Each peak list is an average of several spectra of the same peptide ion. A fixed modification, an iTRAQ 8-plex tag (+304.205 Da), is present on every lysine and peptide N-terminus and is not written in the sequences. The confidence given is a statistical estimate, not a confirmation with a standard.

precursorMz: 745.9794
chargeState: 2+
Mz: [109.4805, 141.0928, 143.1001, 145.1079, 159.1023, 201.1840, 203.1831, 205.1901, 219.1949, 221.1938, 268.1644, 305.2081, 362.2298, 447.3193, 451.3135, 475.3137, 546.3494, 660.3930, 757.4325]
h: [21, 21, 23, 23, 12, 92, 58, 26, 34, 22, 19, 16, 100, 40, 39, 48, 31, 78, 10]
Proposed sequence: GIANPLGIK (high)
PTMs: only the fixed ones
Elemental formula: C54[13C]14H119N17[15N]2O17
Calculated mass: 1489.9442 Da
Share of listed intensity explained: 52%
Backbone bonds with an ion: 5 of 8
Residues the ladder does not order: P5-I8
Fragment annotation: 268.1644 internal PLG, 305.2081 tag ion, 362.2298 b1, 447.3193 a2, 451.3135 y1, 475.3137 b2, 546.3494 b3, 660.3930 b4

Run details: Taxonomy: Arabidopsis thaliana. These are HCD spectra.